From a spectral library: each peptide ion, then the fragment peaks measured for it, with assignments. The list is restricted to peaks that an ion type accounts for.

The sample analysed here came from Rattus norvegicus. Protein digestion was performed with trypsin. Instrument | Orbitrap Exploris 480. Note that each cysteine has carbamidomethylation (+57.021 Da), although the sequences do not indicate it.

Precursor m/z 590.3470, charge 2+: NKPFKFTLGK
120.081 5 imm F
129.102 100 y1-H2O
147.113 9 y1
204.134 13 y2
226.118 28 b2-NH3
243.145 8 b2
317.218 3 y3
373.224 7 internal KPF
418.266 7 y4
469.279 12 y8++
520.292 5 internal PFKF
533.324 3 y9++
565.334 9 y5
581.835 4 precursor-NH3++
621.340 5 internal PFKFT
693.430 8 y6
734.424 12 internal PFKFTL
840.497 7 y7
937.550 72 y8
Certainty: 0.99

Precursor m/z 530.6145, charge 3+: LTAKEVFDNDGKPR
120.081 100 imm F
175.119 60 y1
187.144 41 a2
215.139 27 b2
272.172 66 y2
329.182 13 internal AKE
430.229 10 internal TAKE
457.288 70 y4
543.314 10 b5
572.315 25 y5
642.384 14 b6
686.358 41 y6
801.385 31 y7
948.454 57 y8
1047.523 22 y9
1176.565 32 y10
1304.659 17 y11
1476.746 12 y13
Certainty: 0.99

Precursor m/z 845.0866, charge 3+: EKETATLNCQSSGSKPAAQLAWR
175.119 18 y1
230.150 10 a2
240.134 44 b2-H2O
258.144 16 b2
387.187 33 b3
716.362 24 y20+++
839.084 8 precursor-H2O+++
912.505 100 y8
1040.599 10 y9
1184.657 12 y11
1358.717 16 y13
1646.797 9 y15
1760.852 15 y16
1873.936 11 y17
1974.983 19 y18
2046.014 13 y19
2147.069 14 y20
2276.112 17 y21
Certainty: 0.99

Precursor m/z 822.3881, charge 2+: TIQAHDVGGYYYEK
129.102 68 y1-H2O
136.076 100 imm Y
147.113 53 y1
172.108 8 internal QA-CO
187.144 77 a2
200.103 11 internal QA
209.103 8 internal AH
215.139 23 b2
253.093 12 internal HD
258.145 31 y2-H2O
265.118 7 internal YE-CO
276.154 21 y2
293.113 7 internal YE
299.139 6 internal YY-CO
324.131 9 internal AHD
327.134 7 internal YY
343.198 27 b3
414.234 9 b4
439.219 28 y3
523.301 11 a5
551.299 7 b5
602.282 17 y4
615.775 24 y10++
651.292 8 y11++
666.321 29 b6
706.317 12 y12-H2O++
706.816 16 y12-NH3++
715.323 9 y12++
879.383 33 y7
978.455 28 y8
1014.501 14 a10
1042.495 36 b10
1093.483 41 y9
1177.563 6 a11
1205.557 23 b11
1230.542 42 y10
1301.579 24 y11
1368.617 6 b12
1412.617 10 y12-NH3
1429.643 9 y12
Certainty: 0.99